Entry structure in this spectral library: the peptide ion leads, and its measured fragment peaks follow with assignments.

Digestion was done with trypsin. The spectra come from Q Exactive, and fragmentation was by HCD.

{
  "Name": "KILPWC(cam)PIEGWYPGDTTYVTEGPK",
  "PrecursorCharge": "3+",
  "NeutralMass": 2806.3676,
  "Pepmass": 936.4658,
  "mz_array": [129.102,130.065,136.076,159.092,173.128,183.149,188.070,197.165,205.097,211.144,244.110,249.124,256.145,258.108,267.133,270.109,284.140,301.188,337.259,340.187,355.270,371.154,386.167,430.229,432.209,444.169,487.333,531.281,583.284,614.797,623.802,630.349,631.345,632.806,654.307,691.360,714.336,746.350,772.393,783.346,793.406,798.438,813.504,894.456,918.541,946.423,964.429,995.507,998.455,1026.453,1027.469,1100.614,1110.536,1137.612,1167.552,1189.511,1194.641,1246.597,1247.600,1264.606,1380.717,1414.707,1427.677,1543.780],
  "intensity_array": [71,96,238,199,41,24,24,67,59,43,25,41,37,48,64,119,85,115,24,56,114,75,47,40,226,162,36,130,57,23,91,118,23,640,64,23,110,61,39,67,163,73,35,157,52,37,51,164,23,92,49,62,119,47,282,72,153,47,56,999,155,22,93,177],
  "assignment": ["y1-H2O","","imm. Y","imm. W","","internal LP-CO","","","","internal LP","internal GW","","internal PW-CO","","","internal PGD","internal PW","y3","b3-H2O","internal PIE","b3","internal PGDT","","y4","","internal PWC(cam)","","y5","internal PIEGW","","y12-H2O^2","y6","","y12^2","internal PWC(cam)PI","","y13^2","internal PIEGWY","b12^2","internal PWC(cam)PIE","y7","b6","","y8","","","","y9","","","","","y10","b9","y11","","b10","y12-H2O","y12-NH3","y12","b11","","y13","b12"]
}
Probability correct: 0.99

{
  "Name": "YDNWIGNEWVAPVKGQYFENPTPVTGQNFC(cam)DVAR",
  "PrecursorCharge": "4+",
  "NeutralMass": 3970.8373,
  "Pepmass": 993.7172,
  "mz_array": [136.076,159.092,169.134,171.113,175.119,197.129,199.108,212.104,228.135,246.156,279.097,298.177,345.226,393.140,414.210,460.253,551.224,579.216,584.263,586.262,617.311,620.284,647.285,673.816,675.279,682.327,692.306,767.354,772.370,781.371,879.721,881.393,949.483,950.474,960.514,975.391,985.477,988.480,1004.553,1009.456,1020.507,1047.509,1063.529,1065.513,1066.477,1086.528,1103.615,1109.077,1134.564,1135.547,1137.088,1167.521,1182.615,1206.575,1261.598,1266.583,1278.655,1296.625,1318.582,1319.074,1346.628,1348.629,1363.648,1719.825],
  "intensity_array": [129,103,144,139,79,102,61,62,64,85,65,63,100,151,36,76,125,153,55,65,45,143,37,88,65,529,100,146,58,87,36,183,121,60,70,86,69,65,87,90,94,36,176,63,336,119,84,196,134,99,111,389,114,85,78,36,53,49,91,175,75,78,999,64],
  "assignment": ["imm. Y","imm. W","internal PV-CO","internal IG","y1","internal PV","internal PT","internal NP","","y2","b2","internal TPV","y3","b3","","y4","a4","b4","y10^2","","","y5","","y12-NH3^2","b5-NH3","y12^2","b5","y6","y14-H2O^2","y14^2","","y7","","","","b8-NH3","","","","y8","","","","","y9","","","","","","","y10","","","","y11","","","","","y12-NH3","","y12",""]
}
Probability correct: 0.99

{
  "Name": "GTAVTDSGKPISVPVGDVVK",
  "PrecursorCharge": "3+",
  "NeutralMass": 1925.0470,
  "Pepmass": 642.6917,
  "mz_array": [129.102,131.082,136.076,141.066,143.118,147.113,159.077,167.082,169.134,183.149,186.124,197.129,201.086,201.124,211.144,212.103,229.093,230.114,246.181,254.150,262.151,273.155,284.161,300.155,301.187,329.182,345.250,357.213,369.176,440.249,462.231,468.248,489.229,517.299,529.310,560.280,567.315,616.369,633.296,634.284,691.409,699.370,713.420,732.363,733.352,748.920,757.430,786.399,799.446,812.497,812.894,848.979,869.437,884.495,885.476,886.464,890.423,899.526,942.461,985.527,1096.560,1109.658,1114.575,1213.640],
  "intensity_array": [261,45,91,90,70,69,65,53,52,93,85,39,59,40,41,424,69,130,42,36,41,59,41,54,129,88,52,372,121,51,46,123,81,126,102,53,72,83,159,153,64,41,999,53,69,93,76,42,279,62,47,96,36,108,110,149,48,145,96,98,67,590,46,50],
  "assignment": ["y1-H2O","a2","","b2-H2O","","y1","b2","","internal VP-CO","internal PI-CO","internal GK","internal VP","","internal VT","internal PI","b3-H2O","","b3","y2","internal PVG","","internal SGK","internal SVP","","a4","b4","y3","y7^2","internal PVGD","","","internal PVGDV","","y5","","","internal PVGDVV","y6","","","y14^2","","y7","","","y15^2","","","y16^2","","","y17^2","","y18^2","","","","y9","","","b12-H2O","y11","b12","b13"]
}
Probability correct: 0.99